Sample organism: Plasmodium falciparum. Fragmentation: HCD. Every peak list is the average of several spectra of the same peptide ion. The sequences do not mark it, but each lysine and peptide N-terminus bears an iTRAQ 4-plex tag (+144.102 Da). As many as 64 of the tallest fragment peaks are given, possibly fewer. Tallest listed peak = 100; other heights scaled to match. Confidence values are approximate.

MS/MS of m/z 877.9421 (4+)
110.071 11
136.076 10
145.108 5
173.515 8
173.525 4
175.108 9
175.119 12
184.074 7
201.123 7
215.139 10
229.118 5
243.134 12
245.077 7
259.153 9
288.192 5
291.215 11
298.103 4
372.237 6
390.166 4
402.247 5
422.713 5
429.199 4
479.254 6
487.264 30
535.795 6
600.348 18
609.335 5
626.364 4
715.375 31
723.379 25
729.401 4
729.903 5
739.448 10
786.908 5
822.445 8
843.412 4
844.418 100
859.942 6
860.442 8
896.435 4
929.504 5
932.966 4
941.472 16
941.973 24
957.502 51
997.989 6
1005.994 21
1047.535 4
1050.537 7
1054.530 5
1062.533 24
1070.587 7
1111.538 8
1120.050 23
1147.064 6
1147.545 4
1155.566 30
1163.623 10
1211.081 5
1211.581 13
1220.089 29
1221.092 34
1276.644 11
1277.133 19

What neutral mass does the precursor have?
The neutral mass is 3507.739 Da, from (m/z − 1.00728) × 4.

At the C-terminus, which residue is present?
Arginine (R).

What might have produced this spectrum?
NIDIDEIIEADLEYFRHDLNNVNSFSIR, very high

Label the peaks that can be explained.
175.12 -> y1; 609.34 -> y5; 723.38 -> y6; 822.45 -> y7; 1050.54 -> y9; 1163.62 -> y10; 859.94 -> y14^2+; 941.47 -> y15^2+; 1005.99 -> y16^2+; 1062.53 -> y17^2+; 1120.05 -> y18^2+; 1155.57 -> y19^2+; 1220.09 -> y20^2+; 259.15 -> b1; 372.24 -> b2; 487.26 -> b3; 600.35 -> b4; 715.38 -> b5; 844.42 -> b6; 957.50 -> b7; 1070.59 -> b8; 1047.54 -> b16^2+; 896.44 -> b21^3+; 932.97 -> y15-NH3^2+; 1111.54 -> y18-NH3^2+; 1147.06 -> y19-NH3^2+; 1211.08 -> y20-H2O^2+; 1211.58 -> y20-NH3^2+; 929.50 -> a7; 201.12 -> int. SI; 215.14 -> int. EI-CO; 229.12 -> int. ID; 243.13 -> int. EI; 245.08 -> int. DE; 429.20 -> int. IEAD; 110.07 -> imm. H; 136.08 -> imm. Y; 145.11 -> whole tag; 860.44 -> y14^2+ isotope; 941.97 -> y15^2+ isotope

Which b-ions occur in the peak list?
b1, b2, b3, b4, b5, b6, b7, b8, b16 and b21.

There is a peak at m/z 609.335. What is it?
Peak at m/z 609.335, assigned y5: the last 5 residues (SFSIR), charge 1+.